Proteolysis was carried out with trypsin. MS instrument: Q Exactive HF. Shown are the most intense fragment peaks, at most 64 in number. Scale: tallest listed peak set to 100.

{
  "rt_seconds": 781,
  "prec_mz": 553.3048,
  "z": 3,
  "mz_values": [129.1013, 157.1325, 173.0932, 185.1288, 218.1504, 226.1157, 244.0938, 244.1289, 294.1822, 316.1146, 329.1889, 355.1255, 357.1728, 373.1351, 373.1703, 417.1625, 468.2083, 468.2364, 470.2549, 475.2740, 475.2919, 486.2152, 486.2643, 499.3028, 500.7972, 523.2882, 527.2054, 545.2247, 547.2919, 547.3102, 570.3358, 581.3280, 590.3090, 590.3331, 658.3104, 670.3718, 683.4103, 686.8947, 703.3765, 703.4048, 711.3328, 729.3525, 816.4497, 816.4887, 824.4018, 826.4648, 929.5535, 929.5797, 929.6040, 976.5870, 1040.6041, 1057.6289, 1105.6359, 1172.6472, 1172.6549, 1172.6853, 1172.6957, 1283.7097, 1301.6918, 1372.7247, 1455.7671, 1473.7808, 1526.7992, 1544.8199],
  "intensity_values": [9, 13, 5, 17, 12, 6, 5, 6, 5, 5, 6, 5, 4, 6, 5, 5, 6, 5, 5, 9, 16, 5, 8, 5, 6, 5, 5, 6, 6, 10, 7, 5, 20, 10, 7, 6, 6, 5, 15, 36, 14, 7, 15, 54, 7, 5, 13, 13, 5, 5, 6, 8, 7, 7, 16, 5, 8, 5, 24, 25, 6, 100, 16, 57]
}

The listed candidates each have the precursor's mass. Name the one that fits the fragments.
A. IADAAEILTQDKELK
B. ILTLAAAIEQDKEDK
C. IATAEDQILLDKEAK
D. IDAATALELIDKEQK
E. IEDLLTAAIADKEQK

Answer: C
Matching b and y ions: 3 for A, 1 for B, 15 for C, 1 for D and 1 for E.

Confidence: 99%
Annotation:
1473.7808  y13
1544.8199  y14
816.4887  y7
703.4048  y6
1372.7247  y12
1301.6918  y11
590.3090  y5
185.1288  b2
475.2919  y4
1172.6549  y10
1526.7992  y14-18
711.3328  b7-18
157.1325  a2
929.5535  y8
218.1504  y2
547.3102  prec-18^3
129.1013  y1-18
1057.6289  y9
486.2643  b5
824.4018  b8-18
729.3525  b7
1455.7671  y13-18
244.1289  internal DK
1040.6041  y9-17
373.1351  internal EDQ
417.1625  internal TAED
173.0932  internal AT
244.0938  internal DQ
373.1703  internal DKE
1283.7097  y11-18
355.1255  internal EDQ-18
316.1146  internal AED
468.2364  b5-18